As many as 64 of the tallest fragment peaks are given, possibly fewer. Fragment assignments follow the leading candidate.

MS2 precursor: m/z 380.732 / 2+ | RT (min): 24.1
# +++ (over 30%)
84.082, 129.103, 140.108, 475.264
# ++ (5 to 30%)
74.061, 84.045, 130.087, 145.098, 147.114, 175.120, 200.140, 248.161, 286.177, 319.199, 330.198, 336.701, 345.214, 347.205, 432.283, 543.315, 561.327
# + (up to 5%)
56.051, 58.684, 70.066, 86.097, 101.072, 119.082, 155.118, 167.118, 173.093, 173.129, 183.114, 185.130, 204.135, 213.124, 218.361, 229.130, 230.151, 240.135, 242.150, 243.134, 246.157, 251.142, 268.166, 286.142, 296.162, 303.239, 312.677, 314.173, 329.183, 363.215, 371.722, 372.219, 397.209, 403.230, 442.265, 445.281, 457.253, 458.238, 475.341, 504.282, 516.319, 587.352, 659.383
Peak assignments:
129.103 → y1-18
84.082 → Imm-K-17
561.327 → y5
74.061 → Imm-T
345.214 → y6^2
248.161 → y2
147.114 → y1
200.140 → b2
336.701 → y6-17^2
432.283 → y4
130.087 → y1-17
319.199 → y3
543.315 → y5-18
286.177 → LAT internal
84.045 → Imm-E-18
372.219 → parent-17^2
183.114 → b2-17
329.183 → b3
213.124 → b4-17^2
230.151 → y2-18
296.162 → ELA-18 internal
86.097 → Imm-L/I
314.173 → ELA internal
442.265 → b4
268.166 → LAT-18 internal
Proposed sequence: AKELATK
Posterior probability: 99%
Competing matches: none close
Calculated mass: 759.4491 Da
Organism: Homo sapiens
Measured neutral mass: 759.449 Da

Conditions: Organism of origin: Homo sapiens. Conditions of this sample: strain: U2OS; material: cells (histone gel bands from total extract). The protein sample was treated with trypsin for digestion. The fragmentation method was HCD, and the measurements were made on Q Exactive HF.